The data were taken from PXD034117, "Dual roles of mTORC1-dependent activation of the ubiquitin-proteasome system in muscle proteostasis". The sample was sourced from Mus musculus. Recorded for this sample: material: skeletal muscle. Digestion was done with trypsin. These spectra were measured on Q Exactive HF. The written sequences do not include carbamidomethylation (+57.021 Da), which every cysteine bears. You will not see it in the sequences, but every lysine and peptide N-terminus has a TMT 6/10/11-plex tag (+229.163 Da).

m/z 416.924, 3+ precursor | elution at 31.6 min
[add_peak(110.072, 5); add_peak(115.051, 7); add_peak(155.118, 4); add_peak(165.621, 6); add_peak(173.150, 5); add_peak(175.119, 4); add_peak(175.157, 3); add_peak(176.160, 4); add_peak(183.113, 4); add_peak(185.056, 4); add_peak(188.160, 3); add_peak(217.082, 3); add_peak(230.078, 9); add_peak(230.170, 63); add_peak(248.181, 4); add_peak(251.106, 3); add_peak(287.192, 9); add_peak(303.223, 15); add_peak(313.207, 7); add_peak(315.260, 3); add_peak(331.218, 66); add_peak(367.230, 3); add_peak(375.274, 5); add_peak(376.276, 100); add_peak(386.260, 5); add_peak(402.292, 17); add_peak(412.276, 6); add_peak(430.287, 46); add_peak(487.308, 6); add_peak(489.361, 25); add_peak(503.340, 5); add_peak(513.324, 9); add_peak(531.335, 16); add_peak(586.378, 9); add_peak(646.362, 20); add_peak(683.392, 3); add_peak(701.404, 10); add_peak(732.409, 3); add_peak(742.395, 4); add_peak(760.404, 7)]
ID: TVSENLK (0.98)
PTMs: only the fixed ones
Formula: C49[13C]8H99N11[15N]2O17
Share of listed intensity explained: 72%
Backbone bonds with an ion: 5 of 6
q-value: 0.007
From protein: DNA helicase MCM8 (Mcm8, Q9CWV1)
Organism: Mus musculus
Observed mass: 1247.750 Da
Order taken from the database: S3-E4
Assigned peaks:
- 217.082: internal SE
- 230.170: tag ion
- 303.223: a1
- 331.218: b1
- 376.276: y1
- 402.292: a2
- 412.276: b2-H2O
- 430.287: b2
- 489.361: y2
- 586.378: y3-NH3
- 646.362: b4
- 732.409: a5
- 742.395: b5-H2O
- 760.404: b5